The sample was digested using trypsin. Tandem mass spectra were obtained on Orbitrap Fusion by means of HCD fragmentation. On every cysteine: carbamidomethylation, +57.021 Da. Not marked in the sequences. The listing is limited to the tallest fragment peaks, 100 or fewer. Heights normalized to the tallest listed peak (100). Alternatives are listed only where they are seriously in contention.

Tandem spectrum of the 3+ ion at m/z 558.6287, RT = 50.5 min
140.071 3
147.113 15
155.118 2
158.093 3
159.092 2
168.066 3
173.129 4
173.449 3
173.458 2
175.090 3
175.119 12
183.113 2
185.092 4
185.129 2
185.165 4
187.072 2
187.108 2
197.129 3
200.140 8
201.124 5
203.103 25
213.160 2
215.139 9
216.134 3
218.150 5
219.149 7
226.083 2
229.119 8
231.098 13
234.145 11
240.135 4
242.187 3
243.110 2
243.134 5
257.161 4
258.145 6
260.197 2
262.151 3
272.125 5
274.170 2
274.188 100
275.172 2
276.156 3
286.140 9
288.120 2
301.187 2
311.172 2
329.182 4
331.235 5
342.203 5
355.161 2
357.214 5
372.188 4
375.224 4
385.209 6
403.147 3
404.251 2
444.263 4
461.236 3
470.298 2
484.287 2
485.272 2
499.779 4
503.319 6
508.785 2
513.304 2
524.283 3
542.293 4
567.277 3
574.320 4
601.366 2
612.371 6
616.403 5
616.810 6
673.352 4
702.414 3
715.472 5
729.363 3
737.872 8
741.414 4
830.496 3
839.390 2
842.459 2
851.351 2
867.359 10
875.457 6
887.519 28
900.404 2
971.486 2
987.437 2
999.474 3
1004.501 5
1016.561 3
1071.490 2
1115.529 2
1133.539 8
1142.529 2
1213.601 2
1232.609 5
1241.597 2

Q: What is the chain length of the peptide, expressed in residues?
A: Peptide length = 15 residues.

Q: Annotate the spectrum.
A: 147.113 [y1] | 234.145 [y2] | 1133.539 [y10] | 200.140 [b2] | 737.872 [y13^2+] | 875.457 [y8] | 616.810 [y11^2+] | 1004.501 [y9] | 1232.609 [y11] | 329.182 [b3] | 673.352 [y12^2+] | 567.277 [y10^2+] | 729.363 [y13-NH3^2+] | 216.134 [y2-H2O] | 183.113 [b2-NH3] | 311.172 [b3-H2O] | 1115.529 [y10-H2O] | 404.251 [y4] | 301.187 [a3]

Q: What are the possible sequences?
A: AKEIVEEAERDAVSK - 0.99

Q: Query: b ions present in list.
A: b2 and b3.

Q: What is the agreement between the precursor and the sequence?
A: Theoretical m/z 558.6283; mass error +0.7 ppm.

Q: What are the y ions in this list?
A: y1, y2, y4, y8, y9, y10, y11, y12 and y13.

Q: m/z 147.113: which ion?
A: m/z 147.113 represents y1, namely the last residue (K), charge 1+.